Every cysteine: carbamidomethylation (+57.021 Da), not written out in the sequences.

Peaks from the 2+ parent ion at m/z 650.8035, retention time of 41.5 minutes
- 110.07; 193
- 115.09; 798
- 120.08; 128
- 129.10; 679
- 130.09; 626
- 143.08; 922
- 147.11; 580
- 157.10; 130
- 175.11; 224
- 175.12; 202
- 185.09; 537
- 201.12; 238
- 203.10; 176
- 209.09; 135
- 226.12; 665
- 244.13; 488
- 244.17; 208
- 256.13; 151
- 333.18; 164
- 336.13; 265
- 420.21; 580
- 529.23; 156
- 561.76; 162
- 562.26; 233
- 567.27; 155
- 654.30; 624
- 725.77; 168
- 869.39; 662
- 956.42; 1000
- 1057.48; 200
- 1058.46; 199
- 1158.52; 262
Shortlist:
1. AATTSSQSFSADK (prob. 0.99)
Monoisotopic mass: 1299.5943 Da
Error: -1.4 ppm
Matched intensity: 81%
Bond coverage: 9 of 12
Fragment assignments: a2 115.09, imm. F 120.08, y1-H2O 129.10, y1-NH3 130.09, b2 143.08, y1 147.11, int(TT-CO) 175.11, int(TT-H2O) 185.09, int(TT) 203.10, b3-H2O 226.12, b3 244.13, y3 333.18, y4 420.21, y10^2+ 529.23, y5 567.27, y6 654.30, y8 869.39, y9 956.42, y10 1057.48, y11 1158.52

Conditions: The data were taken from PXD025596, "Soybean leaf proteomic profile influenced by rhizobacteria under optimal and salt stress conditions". Origin (species): Glycine max. Soybean seeds were inoculated with the rhizobacteria Rhizobium sp. SL42, Hydrogenophaga sp. SL48, or both, with or without Bradyrhizobium japonicum, and grown under optimal or 150 mM NaCl conditions. Leaf proteomes were compared between inoculated and control plants to study growth promotion and salt stress responses. Experimental condition: material: leaf; setting: growth chamber, vermiculite; time: 28 days after planting. The proteins had been digested by trypsin. The mass spectrometer used for acquisition was Q Exactive HF.